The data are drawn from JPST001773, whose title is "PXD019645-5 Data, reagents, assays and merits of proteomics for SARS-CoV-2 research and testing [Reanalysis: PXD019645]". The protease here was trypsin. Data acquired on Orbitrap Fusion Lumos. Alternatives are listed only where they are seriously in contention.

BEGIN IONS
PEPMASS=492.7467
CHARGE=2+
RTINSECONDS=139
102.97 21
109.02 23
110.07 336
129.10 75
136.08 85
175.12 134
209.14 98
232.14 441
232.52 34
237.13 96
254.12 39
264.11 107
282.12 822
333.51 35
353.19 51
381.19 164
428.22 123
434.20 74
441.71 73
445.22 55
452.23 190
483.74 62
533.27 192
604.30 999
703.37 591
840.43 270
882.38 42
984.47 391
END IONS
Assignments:
  175.12 y1
  232.14 y2
  434.20 y4
  533.27 y5
  604.30 y6
  703.37 y7
  840.43 y8
  282.12 b3
  381.19 b4
  452.23 b5
  264.11 b3-18
  254.12 a3
  353.19 a4
  483.74 prec-18^2
  209.14 internal HV-28
  237.13 internal HV
  110.07 immonium H
Possible sequences:
* SGHVAVSDGR | 0.99
Molecular formula: C39H65N15O15; Theoretical neutral mass: 983.4785 Da; Bonds covered: 7 of 9; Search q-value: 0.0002; Residues whose order the peaks leave open: S1-G2, S7-D8